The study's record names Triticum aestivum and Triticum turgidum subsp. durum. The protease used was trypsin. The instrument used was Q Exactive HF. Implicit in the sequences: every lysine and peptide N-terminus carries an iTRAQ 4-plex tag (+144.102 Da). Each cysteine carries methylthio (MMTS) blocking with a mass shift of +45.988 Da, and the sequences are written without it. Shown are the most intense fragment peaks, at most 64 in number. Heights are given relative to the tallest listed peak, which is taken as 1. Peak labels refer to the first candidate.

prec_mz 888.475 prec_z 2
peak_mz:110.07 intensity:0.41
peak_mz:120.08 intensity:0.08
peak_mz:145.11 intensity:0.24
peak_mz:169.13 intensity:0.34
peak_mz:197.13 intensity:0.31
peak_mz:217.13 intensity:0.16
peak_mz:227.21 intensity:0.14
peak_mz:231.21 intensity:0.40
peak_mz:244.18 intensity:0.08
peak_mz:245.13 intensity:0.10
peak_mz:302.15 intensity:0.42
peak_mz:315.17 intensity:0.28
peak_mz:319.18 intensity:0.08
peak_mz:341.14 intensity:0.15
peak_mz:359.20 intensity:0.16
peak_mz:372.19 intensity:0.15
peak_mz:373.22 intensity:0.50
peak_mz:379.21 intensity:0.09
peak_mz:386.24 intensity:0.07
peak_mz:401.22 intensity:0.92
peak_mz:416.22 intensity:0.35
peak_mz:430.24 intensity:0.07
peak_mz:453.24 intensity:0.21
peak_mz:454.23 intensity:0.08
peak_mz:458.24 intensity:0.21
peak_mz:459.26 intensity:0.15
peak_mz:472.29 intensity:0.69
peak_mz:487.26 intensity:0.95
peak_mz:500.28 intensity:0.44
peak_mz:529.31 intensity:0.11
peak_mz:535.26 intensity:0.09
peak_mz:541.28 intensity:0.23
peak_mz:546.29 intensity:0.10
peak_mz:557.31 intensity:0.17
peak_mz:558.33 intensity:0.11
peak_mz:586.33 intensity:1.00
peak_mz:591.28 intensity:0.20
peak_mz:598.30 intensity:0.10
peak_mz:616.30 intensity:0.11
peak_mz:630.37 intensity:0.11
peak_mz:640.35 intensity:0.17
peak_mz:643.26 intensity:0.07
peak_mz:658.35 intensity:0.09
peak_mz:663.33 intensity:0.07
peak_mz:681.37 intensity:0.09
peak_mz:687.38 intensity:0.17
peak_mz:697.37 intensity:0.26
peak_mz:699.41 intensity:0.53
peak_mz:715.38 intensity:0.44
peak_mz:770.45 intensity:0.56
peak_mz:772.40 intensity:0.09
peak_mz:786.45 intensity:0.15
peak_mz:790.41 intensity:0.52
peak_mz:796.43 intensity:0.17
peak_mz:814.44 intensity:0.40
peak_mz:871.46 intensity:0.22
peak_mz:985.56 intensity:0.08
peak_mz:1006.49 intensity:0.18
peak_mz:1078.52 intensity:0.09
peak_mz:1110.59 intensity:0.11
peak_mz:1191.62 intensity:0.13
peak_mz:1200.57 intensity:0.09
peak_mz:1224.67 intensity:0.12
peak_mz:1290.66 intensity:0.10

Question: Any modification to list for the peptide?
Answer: No, nothing to report.

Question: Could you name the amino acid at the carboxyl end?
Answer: It is asparagine (N).

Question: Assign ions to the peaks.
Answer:
b5	586.33
b4	487.26
b7	770.45
b6	699.41
Imm-H	110.07
y4	416.22
intact tag	145.11
internal-PGDAIH	591.28
y10	1006.49
b2	359.20
internal-APGD	341.14
b11	1110.59
a5	558.33
y5-H2O	535.26
b1	244.18
internal-PGDAI	454.23

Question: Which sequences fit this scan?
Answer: {"VDGAVIAPGDAIHPVSN": 0.99}

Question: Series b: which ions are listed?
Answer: b1, b2, b4, b5, b6, b7 and b11.

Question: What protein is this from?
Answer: Neprosin PEP catalytic domain-containing protein (TRITD_7Bv1G180260, A0A9R1C4J3, Triticum turgidum), residues 173 to 189 (shared; other genes: 4).

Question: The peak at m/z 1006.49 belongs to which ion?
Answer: The signal at m/z 1006.49 is annotated y10: the last 10 residues (PGDAIHPVSN), charge 1+.

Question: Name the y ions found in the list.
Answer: y4 and y10.